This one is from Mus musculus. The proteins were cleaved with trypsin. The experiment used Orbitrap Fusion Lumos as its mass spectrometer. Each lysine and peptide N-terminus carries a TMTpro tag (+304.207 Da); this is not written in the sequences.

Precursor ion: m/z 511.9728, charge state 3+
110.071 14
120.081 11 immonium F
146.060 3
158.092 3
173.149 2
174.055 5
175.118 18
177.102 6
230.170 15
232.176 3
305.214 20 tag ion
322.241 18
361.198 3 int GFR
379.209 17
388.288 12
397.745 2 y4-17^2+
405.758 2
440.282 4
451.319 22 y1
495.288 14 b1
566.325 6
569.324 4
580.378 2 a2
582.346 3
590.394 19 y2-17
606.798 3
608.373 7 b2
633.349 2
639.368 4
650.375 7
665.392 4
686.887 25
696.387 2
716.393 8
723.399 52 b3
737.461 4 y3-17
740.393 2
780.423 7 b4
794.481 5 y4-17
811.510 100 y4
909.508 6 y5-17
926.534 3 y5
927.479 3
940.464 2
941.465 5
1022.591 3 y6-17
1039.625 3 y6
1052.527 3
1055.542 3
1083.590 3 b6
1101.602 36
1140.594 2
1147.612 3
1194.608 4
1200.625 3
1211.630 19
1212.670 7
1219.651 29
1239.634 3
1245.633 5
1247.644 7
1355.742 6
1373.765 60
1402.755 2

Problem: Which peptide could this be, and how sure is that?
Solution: W[Trp->Kynurenin]LDGFRK (90%)

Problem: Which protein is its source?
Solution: Cytochrome b-c1 complex subunit 7 (Uqcrb, Q9D855), residues 13 to 19.

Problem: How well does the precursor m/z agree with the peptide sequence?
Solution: Taking 511.9726 as the calculated m/z, the error equals +0.3 ppm.

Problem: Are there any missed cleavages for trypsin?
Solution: 1 left uncut: after R6.

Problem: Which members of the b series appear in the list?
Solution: b1, b2, b3, b4 and b6.